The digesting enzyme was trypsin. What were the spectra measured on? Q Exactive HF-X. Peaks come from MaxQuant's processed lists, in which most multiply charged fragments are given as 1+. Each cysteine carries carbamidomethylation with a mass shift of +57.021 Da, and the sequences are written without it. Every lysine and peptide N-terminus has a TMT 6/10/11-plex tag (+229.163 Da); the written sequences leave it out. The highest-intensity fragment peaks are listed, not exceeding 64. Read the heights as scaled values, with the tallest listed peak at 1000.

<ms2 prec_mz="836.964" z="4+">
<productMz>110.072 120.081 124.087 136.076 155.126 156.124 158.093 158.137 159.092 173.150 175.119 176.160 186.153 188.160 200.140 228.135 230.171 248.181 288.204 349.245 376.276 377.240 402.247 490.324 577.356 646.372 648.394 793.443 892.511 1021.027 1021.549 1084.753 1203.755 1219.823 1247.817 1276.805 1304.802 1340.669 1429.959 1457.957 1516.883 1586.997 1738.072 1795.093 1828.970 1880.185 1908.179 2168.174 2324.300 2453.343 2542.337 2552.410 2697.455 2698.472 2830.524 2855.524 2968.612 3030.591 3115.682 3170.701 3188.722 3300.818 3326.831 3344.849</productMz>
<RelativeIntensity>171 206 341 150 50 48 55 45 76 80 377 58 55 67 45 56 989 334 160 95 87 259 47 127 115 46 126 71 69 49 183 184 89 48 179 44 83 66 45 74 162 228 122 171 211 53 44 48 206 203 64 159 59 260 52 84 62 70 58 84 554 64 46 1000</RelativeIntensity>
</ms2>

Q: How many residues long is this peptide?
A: Residues: 23.

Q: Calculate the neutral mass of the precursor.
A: By the relation M = (m/z − 1.00728) × 4, M is 3343.827 Da.

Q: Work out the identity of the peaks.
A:
| m/z | ion |
|---|---|
| 175.119 | y1 +R |
| 288.204 | y2 +L |
| 402.247 | y3 +N |
| 646.372 | y5 +MI |
| 793.443 | y6 +F |
| 892.511 | y7 +V |
| 1021.549 | y8 +E |
| 1340.669 | y11 +GFD |
| 1828.970 | y13 +KM |
| 1021.027 | y15 2+ +PD |
| 2697.455 | y19 |
| 2855.524 | y21 +SA |
| 2968.612 | y22 +I |
| 377.240 | b1 +F |
| 490.324 | b2 +I |
| 577.356 | b3 +S |
| 648.394 | b4 +A |
| 1203.755 | b7 +PTK |
| 1304.802 | b8 +T |
| 1516.883 | b10 +PD |
| 2324.300 | b15 |
| 2453.343 | b16 +E |
| 2552.410 | b17 +V |
| 2830.524 | b19 +FM |
| 158.093 | y1-NH3 |
| 349.245 | a1 |
| 1276.805 | a8 |
| 3344.849 | precursor |
| 120.081 | immonium F |
| 230.171 | tag ion |

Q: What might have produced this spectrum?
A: FISAPTKTPDKMGFDEVFMINLR
Match confidence: 99%
Also possible: none found

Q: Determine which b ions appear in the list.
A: b1, b2, b3, b4, b7, b8, b10, b15, b16, b17 and b19.

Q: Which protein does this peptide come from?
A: Procollagen galactosyltransferase 1 (COLGALT1, Q8NBJ5), residues 327 to 349.

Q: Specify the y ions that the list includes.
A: y1, y2, y3, y5, y6, y7, y8, y11, y13, y15, y19, y21 and y22.